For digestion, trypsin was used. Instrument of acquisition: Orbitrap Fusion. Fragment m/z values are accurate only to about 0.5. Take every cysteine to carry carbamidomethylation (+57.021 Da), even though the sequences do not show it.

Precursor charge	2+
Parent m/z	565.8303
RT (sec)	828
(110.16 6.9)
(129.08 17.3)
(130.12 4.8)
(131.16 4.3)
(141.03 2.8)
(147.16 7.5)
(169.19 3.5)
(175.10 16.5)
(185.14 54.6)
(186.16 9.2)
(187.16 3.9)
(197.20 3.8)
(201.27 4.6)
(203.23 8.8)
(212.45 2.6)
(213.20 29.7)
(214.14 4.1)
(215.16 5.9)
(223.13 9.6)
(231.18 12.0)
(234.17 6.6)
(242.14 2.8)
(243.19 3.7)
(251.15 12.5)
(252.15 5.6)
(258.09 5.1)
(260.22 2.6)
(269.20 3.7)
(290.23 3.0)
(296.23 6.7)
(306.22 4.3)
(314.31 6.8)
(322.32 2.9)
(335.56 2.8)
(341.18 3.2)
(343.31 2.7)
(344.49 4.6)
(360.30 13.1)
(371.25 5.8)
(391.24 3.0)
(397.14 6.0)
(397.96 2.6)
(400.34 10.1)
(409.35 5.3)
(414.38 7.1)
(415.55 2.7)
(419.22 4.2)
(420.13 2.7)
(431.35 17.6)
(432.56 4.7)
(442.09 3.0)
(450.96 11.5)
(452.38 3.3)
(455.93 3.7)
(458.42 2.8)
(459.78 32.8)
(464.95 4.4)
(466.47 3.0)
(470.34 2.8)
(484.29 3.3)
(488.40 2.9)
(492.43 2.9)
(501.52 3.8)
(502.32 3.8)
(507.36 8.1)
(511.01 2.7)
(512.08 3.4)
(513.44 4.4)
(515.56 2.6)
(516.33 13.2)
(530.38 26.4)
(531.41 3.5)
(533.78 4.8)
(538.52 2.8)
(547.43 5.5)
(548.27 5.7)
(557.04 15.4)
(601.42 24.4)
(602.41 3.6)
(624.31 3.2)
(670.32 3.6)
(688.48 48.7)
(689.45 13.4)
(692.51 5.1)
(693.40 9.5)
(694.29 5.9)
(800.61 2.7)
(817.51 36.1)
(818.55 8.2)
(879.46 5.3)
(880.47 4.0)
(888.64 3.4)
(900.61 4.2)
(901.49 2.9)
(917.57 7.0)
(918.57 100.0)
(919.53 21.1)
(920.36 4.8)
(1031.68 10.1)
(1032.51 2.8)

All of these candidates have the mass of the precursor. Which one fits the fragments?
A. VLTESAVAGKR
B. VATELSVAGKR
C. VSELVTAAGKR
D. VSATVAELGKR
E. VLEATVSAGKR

A, VLTESAVAGKR. How many b and y ions does each candidate match? 15 for A, 7 for B, 8 for C, 8 for D and 8 for E.

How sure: 99%
What each peak is:
y1+	175.10
a2+	185.14
b2+	213.20
b3-H2O+	296.23
b3+	314.31
y3-NH3+	343.31
y3+	360.30
y8-H2O++	400.34
y4+	431.35
y9-H2O++	450.96
y9++	459.78
y10-H2O++	507.36
y10++	516.33
y5+ or b5+	530.38
p-H2O++	557.04
y6+ or b6+	601.42
y7+	688.48
y7+ isotope	689.45
y8+	817.51
y8+ isotope	818.55
y9-H2O+	900.61
y9+	918.57
y9+ isotope	919.53
y10+	1031.68
y10+ isotope	1032.51